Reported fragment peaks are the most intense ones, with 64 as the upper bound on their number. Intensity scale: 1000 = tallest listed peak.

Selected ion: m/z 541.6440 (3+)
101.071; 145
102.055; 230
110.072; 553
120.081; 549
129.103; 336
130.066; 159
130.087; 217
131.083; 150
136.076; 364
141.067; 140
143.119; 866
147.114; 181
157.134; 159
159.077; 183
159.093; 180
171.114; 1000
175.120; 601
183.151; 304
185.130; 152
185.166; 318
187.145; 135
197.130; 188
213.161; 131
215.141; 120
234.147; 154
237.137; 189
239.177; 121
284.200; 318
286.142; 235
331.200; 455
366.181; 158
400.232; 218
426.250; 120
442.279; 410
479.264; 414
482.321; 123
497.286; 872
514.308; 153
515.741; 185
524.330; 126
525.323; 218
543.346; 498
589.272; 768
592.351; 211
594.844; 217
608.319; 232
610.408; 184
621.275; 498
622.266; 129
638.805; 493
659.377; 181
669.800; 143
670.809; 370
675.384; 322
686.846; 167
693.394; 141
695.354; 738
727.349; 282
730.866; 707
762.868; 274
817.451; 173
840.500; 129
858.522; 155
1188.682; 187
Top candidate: HVEIITLGTGSALPSK 0.99
Modified residues: none
Calculated monoisotopic mass: 1621.9039 Da
Matched intensity: 21%
Cleavages seen: 10 of 15
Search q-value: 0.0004
Measured neutral mass: 1621.910 Da
Residues the ladder does not order: H1-V2, G8-T9, G10-L13
Interpreted peaks:
  147.114 y1
  234.147 y2
  331.200 y3
  659.377 y7
  817.451 y9
  237.137 b2
  366.181 b3
  479.264 b4
  592.351 b5
  693.394 b6
  129.103 y1-H2O
  130.087 y1-NH3
  675.384 b6-H2O
  102.055 immonium E
  110.072 immonium H

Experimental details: Sample origin: Saccharomyces cerevisiae. Experimental condition: material: mitochondria; genotype: fmp40 deletion; method: Orbitrap Exploris 480, DDA positive mode. Proteins were digested with trypsin. Spectra were acquired by HCD fragmentation.